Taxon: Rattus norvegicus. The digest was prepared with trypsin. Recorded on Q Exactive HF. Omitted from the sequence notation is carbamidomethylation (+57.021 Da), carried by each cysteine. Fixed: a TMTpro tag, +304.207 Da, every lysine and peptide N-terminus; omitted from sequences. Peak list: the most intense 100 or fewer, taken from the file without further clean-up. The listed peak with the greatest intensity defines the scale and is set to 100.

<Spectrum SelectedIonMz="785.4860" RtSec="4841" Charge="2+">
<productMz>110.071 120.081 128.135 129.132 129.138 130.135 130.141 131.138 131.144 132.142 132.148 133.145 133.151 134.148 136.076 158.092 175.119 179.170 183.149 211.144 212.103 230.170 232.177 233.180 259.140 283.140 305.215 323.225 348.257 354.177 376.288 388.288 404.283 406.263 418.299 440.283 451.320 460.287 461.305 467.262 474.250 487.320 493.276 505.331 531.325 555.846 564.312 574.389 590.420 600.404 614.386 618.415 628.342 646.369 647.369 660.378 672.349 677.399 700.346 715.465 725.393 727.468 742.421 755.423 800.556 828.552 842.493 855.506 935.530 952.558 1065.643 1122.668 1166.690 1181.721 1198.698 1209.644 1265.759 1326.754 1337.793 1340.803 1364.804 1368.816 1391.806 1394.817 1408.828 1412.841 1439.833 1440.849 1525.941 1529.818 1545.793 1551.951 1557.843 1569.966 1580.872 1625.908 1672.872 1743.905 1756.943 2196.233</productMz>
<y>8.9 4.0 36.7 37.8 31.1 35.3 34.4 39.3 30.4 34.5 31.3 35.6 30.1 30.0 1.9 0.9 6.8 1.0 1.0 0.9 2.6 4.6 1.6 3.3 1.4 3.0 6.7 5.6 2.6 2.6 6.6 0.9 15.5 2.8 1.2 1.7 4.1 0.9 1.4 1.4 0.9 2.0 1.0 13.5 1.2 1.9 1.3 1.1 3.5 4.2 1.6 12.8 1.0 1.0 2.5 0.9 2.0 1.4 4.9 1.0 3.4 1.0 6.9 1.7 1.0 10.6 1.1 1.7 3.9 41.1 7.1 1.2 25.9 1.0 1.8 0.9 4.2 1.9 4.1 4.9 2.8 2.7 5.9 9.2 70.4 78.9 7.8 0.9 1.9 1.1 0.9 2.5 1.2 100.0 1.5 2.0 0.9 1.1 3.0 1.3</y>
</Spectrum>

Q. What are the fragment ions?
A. 175.119 y1 +R; 460.287 y4 +ALT; 531.325 y5 +A; 742.421 y7 +PN; 855.506 y8 +L; 952.558 y9 +P; 1065.643 y10 +I; 1166.690 y11 +T; 404.283 b1 +V; 505.331 b2 +T; 618.415 b3 +I; 715.465 b4 +P; 828.552 b5 +L; 1181.721 b9; 158.092 y1-NH3; 259.140 y2-NH3; 628.342 y6-NH3; 725.393 y7-NH3; 935.530 y9-NH3; 487.320 b2-H2O; 600.404 b3-H2O; 376.288 a1; 590.420 a3; 800.556 a5; 1569.966 parent; 283.140 PNA internal; 354.177 PNAA internal; 467.262 PNAAL internal; 493.276 PLPNA internal; 564.312 PLPNAA internal; 305.215 cleaved tag; 128.135 tag reporter; 129.132 tag reporter; 129.138 tag reporter; 130.135 tag reporter; 130.141 tag reporter; 131.138 tag reporter; 131.144 tag reporter; 132.142 tag reporter; 132.148 tag reporter; 133.145 tag reporter; 133.151 tag reporter; 134.148 tag reporter

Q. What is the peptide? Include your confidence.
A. VTIPLPNAALTR [almost certain, 99%]

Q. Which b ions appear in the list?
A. b1, b2, b3, b4, b5 and b9.

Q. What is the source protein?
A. Reelin (Reln, P58751), residues 637 to 648.

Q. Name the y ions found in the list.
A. y1, y4, y5, y7, y8, y9, y10 and y11.